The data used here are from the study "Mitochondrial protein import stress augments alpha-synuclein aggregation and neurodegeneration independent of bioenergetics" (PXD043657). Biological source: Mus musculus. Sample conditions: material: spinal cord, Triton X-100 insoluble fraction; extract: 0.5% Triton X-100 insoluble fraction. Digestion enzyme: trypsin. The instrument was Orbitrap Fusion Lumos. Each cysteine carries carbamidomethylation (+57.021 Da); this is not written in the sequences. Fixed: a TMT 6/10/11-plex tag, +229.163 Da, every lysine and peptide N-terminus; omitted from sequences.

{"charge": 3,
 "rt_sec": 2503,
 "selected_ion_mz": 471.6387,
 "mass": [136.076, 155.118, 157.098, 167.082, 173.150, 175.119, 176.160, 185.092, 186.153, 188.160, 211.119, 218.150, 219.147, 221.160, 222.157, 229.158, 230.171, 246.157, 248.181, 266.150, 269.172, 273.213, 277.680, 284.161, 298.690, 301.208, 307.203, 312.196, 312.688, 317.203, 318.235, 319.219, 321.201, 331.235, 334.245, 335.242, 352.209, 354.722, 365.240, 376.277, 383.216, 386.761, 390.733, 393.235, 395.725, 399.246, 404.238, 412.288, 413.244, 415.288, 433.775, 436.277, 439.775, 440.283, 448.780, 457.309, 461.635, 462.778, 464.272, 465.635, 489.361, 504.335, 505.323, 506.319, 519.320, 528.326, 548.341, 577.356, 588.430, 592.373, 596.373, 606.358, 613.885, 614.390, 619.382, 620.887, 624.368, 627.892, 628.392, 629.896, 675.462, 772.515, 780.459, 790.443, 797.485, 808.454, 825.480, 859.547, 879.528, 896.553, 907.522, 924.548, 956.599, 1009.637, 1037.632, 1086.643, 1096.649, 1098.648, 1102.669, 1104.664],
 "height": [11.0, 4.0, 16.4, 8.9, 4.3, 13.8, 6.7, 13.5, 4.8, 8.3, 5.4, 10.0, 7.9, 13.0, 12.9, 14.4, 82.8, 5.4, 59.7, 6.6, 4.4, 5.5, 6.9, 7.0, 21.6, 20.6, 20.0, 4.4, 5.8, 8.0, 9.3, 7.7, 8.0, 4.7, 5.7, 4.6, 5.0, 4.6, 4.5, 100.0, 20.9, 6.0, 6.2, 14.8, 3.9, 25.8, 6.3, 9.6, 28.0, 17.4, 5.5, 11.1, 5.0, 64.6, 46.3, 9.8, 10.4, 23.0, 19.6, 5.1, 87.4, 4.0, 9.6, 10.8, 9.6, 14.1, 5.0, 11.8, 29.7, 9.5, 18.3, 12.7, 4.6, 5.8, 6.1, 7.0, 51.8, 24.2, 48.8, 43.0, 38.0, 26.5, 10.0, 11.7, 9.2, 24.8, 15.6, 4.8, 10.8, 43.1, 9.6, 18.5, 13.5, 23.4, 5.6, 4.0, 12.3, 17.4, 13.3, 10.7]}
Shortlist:
  ARPSPSVIK (prob. 99%)
Formula: C58[13C]8H115N15[15N]2O16
Theoretical neutral mass: 1411.8917 Da
Share of listed intensity explained: 50%
Bonds covered: 8 of 8
Protein: Heterochromatin protein 1-binding protein 3 (Hp1bp3, Q3TEA8)
Residues: 510-518
Precursor neutral mass: 1411.894 Da
Peak identities: y1 (376.277); y2 (489.361); y3 (588.430); y4 (675.462); y5 (772.515); y5++ (386.761); y6 (859.547); y7 (956.599); b1 (301.208); b2 (457.309); b2++ (229.158); b4++ (321.201); b6 (825.480); b6++ (413.244); b7 (924.548); b7++ (462.778); b8 (1037.632); b8++ (519.320); y8-NH3++ (548.341); b2-NH3 (440.283); b3-NH3++ (269.172); b4-NH3 (624.368); b4-H2O++ (312.196); b4-NH3++ (312.688); b6-NH3 (808.454); b6-H2O++ (404.238); b7-NH3 (907.522); a1 (273.213); a6 (797.485); a7 (896.553); a8 (1009.637); precursor-H2O+++ (465.635); int PSV-H2O (266.150); int PSV (284.161); intact tag (230.171)